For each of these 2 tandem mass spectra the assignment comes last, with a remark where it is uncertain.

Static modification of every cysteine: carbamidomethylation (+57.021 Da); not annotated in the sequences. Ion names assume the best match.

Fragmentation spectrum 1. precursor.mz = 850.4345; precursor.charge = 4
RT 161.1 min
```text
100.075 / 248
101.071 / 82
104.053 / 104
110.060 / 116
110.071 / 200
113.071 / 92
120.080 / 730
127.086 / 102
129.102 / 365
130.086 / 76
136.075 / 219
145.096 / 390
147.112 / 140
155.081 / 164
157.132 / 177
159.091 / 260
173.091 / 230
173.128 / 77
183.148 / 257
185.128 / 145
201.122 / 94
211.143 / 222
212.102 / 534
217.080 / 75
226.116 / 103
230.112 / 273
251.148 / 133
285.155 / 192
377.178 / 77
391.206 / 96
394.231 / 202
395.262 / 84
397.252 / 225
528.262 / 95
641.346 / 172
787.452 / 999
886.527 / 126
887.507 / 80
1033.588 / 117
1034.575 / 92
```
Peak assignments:
787.452  y_7
120.080  imm F
212.102  b_3-H2O
145.096  a_2
129.102  y_1-H2O
230.112  b_3
183.148  internal PI-CO
173.091  b_2
397.252  y_3
211.143  internal PI
394.231  y_7(2+)
110.071  imm H
157.132  internal IA-CO
641.346  internal PGHVHL
155.081  b_2-H2O
185.128  internal IA
147.112  y_1
251.148  internal HL
886.527  y_8
1033.588  y_9
104.053  imm M
391.206  internal VPGH
528.262  internal PGHVH
395.262  internal PIIA
101.071  imm Q
377.178  internal FTQ
130.086  y_1-NH3
217.080  internal TD
Best candidate: ATGMTDEDFNKPIIAIANSFTQFVPGHVHLK (confidence 0.60) or something else (confidence 0.40)

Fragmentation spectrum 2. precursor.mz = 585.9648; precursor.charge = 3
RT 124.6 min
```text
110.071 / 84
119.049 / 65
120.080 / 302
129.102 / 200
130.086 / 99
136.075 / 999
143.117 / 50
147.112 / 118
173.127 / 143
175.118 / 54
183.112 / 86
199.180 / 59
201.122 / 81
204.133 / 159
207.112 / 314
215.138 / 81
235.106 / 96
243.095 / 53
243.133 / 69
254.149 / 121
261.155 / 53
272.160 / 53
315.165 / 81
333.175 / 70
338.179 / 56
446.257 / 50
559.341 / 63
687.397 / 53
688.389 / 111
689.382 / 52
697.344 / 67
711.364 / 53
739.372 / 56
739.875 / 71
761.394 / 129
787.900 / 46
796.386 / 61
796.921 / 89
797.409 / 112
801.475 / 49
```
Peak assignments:
136.075  imm Y
207.112  a_2
129.102  y_1-H2O
204.133  y_2
173.127  internal VT-CO
761.394  y_14(2+)
147.112  y_1
130.086  y_1-NH3
235.106  b_2
183.112  internal VT-H2O
215.138  internal TL
201.122  internal VT
243.133  internal LE
261.155  y_3
787.900  y_15-H2O(2+)
Best candidate: YATENIIPVTLELGGK plus a calcium ion in place of two protons (+37.947 Da), site not determined (confidence 0.40) or something else (confidence 0.60)

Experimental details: The protease used was trypsin. Instrument: Q Exactive (fragmentation by HCD).